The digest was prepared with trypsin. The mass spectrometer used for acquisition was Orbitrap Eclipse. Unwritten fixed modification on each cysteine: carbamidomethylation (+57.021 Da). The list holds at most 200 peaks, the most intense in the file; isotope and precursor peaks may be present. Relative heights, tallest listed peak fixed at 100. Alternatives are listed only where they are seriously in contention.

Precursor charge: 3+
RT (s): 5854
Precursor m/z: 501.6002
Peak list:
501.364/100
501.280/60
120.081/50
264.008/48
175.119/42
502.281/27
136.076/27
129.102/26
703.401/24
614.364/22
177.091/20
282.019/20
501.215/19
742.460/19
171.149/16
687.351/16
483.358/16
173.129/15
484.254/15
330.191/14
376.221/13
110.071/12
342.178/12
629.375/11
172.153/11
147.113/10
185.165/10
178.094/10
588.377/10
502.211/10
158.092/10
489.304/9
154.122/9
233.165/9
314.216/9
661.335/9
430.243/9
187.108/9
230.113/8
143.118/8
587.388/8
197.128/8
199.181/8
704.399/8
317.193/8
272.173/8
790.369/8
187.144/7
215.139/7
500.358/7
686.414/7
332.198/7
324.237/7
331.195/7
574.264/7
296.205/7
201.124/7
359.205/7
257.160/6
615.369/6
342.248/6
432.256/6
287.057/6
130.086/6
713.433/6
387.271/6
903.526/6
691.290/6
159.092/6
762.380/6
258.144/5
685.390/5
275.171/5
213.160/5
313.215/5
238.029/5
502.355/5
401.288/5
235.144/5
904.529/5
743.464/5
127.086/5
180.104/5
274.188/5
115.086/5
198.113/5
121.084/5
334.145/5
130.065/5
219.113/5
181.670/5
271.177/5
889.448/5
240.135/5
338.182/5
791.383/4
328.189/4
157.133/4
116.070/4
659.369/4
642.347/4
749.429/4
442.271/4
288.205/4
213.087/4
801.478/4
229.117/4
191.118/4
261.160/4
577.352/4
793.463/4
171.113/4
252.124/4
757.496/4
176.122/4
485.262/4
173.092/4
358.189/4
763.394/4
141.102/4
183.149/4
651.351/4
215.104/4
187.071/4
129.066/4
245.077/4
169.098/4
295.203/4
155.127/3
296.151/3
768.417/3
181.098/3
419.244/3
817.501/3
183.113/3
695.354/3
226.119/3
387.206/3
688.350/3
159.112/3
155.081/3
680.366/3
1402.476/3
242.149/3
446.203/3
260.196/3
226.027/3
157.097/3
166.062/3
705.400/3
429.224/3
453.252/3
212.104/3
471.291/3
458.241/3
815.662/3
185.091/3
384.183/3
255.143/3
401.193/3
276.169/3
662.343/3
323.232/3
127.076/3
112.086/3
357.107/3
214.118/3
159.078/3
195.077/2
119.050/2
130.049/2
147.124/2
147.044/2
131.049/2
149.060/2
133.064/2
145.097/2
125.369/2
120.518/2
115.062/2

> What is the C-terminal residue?
R = arginine.

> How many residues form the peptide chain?
The peptide is 14 residues long.

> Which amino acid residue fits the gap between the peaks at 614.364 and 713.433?
Measured gap 99.069 versus residue mass 99.068: a match to valine (V).

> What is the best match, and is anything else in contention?
1. FADELDVVLAAPSR - 99%

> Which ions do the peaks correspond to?
imm. R-NH3 112.086
imm. F 120.081
imm. F isotope 121.084
y1-NH3 158.092
y1 175.119
y1 isotope 176.122
y3 2+ 180.104
a2 191.118
b2 219.113
internal AAP 240.135
internal LDV 328.189
b3 334.145
y3-NH3 342.178
y3 359.205
y4 430.243
y5-NH3 484.254
y5-NH3 isotope 485.262
y6 614.364
y6 isotope 615.369
b6 691.290
y7 713.433
b7 790.369
Probable second peptide in the scan: MNKAELIDVLTQK [z=3] - y1 147.113, y2 275.171, y3 376.221, y4 489.304, b5 574.264, y5 588.377, b6 687.351, y6 703.401